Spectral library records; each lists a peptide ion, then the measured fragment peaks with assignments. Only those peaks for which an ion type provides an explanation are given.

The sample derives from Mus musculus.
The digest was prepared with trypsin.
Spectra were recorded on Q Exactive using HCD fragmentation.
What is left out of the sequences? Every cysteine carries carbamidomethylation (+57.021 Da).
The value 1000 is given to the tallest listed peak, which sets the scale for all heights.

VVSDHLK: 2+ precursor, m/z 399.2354
60.045 20 "imm. S"
72.081 1000 "imm. V"
84.081 140 "imm. K-NH3"
86.097 155 "imm. L/I"
88.040 42 "imm. D"
110.072 158 "imm. H"
129.102 118 "y1-H2O"
130.087 51 "y1-NH3"
147.113 53 "y1"
171.149 482 "a2"
199.144 102 "b2"
251.150 31 "internal HL"
260.197 21 "y2"
322.115 39 "internal SDH-H2O"
340.126 118 "internal SDH"
349.696 19 "y6^2+"
397.256 59 "y3"
439.191 15 "internal VSDH"
453.210 56 "internal SDHL"
512.283 13 "y4"
581.308 29 "y5-H2O"
599.316 281 "y5"
680.374 19 "y6-H2O"
698.384 100 "y6"
Estimated confidence: secure

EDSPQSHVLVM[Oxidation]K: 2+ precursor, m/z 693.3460
101.071 136 "imm. Q"
102.055 168 "a1"
110.071 235 "imm. H"
129.103 1000 "y1-H2O"
130.086 242 "y1-NH3"
147.113 641 "y1"
185.092 222 "internal SP"
213.160 95 "internal VL"
226.119 218 "internal PQ"
227.067 194 "b2-H2O"
230.150 314 "y2-CH4SO"
245.076 326 "b2"
294.149 821 "y2"
313.149 121 "internal SPQ"
314.101 102 "b3-H2O"
329.219 88 "y3-CH4SO"
332.109 112 "b3"
393.218 370 "y3"
415.230 87 "y7^2+"
495.791 346 "y9-CH4SO^2+"
506.305 135 "y4"
527.790 718 "y9^2+"
539.211 93 "b5-H2O"
539.307 402 "y10-CH4SO^2+"
562.303 87 "y10-H2O^2+"
571.307 772 "y10^2+"
605.371 173 "y5"
661.344 424 "prec-CH4SO^2+"
661.842 476 "prec-CH4SO^2+ iso1"
684.335 484 "prec-H2O^2+"
684.838 537 "prec-H2O^2+ iso1"
742.425 133 "y6"
763.305 120 "b7-H2O"
765.462 85 "y7-CH4SO"
829.458 189 "y7"
862.374 129 "b8-H2O"
880.383 167 "b8"
975.456 194 "b9-H2O"
993.466 150 "b9"
1054.572 141 "y9"
1074.527 152 "b10-H2O"
1092.534 175 "b10"
1239.575 116 "b11"
Estimated confidence: secure

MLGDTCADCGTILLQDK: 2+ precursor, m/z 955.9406
133.043 59 "imm. C(cam)"
147.113 158 "y1"
217.137 1000 "a2"
245.132 481 "b2"
262.086 102 "internal TC"
262.139 475 "y2"
274.105 89 "internal GDT"
286.141 155 "internal LGD"
302.154 188 "b3"
372.189 286 "y3-H2O"
373.173 366 "y3-NH3"
390.200 594 "y3"
417.181 304 "b4"
503.282 799 "y4"
518.228 181 "b5"
616.364 581 "y5"
678.267 124 "b6"
729.451 173 "y6"
887.516 405 "y8"
1047.542 534 "y9"
1162.593 583 "y10"
1233.621 510 "y11"
1393.654 500 "y12"
1494.693 335 "y13"
1666.736 352 "y15"
Estimated confidence: secure